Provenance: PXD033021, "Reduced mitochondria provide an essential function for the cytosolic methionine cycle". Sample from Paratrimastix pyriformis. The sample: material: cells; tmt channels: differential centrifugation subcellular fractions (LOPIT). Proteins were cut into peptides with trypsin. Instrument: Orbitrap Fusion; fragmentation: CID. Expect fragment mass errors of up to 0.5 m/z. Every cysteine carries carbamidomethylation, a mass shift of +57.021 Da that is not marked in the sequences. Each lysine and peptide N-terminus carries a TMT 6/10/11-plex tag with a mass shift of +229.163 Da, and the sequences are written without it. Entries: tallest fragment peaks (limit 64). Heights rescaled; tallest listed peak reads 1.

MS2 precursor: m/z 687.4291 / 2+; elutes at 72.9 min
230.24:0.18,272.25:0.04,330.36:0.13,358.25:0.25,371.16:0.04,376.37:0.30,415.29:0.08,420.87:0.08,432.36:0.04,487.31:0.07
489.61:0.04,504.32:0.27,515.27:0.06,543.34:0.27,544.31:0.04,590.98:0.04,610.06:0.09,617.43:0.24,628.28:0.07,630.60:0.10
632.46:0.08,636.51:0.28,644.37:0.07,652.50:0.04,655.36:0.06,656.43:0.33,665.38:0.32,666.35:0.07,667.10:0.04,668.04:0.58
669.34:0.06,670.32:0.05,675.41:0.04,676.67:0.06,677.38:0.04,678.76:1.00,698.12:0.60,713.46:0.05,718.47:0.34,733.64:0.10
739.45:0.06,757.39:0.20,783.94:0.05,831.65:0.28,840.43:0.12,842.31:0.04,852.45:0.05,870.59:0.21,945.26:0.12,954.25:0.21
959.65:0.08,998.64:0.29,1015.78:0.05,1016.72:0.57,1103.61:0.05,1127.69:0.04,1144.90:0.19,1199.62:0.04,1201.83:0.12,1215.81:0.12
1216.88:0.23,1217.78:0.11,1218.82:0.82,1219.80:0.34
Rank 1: QGQLTLQK
Probability: 0.99
Precursor error: -0.5 ppm
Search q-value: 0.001
Protein match: Gamma-tubulin complex component 2 (PAPYR_7875, A0ABQ8UE88)
Position in protein: 129-136
Order taken from the database: none
Identified fragments: 330.36 a1+ | 358.25 b1+ | 376.37 y1+ | 415.29 b2+ | 487.31 y2-NH3+ | 504.32 y2+ | 515.27 a3+ | 543.34 b3+ | 544.31 b3+ iso1 | 617.43 y3+ | 656.43 b4+ | 678.76 p-H2O++ | 718.47 y4+ | 739.45 b5-H2O+ | 757.39 b5+ | 831.65 y5+ | 852.45 b6-H2O+ | 870.59 b6+ | 959.65 y6+ | 998.64 b7+ | 1016.72 y7+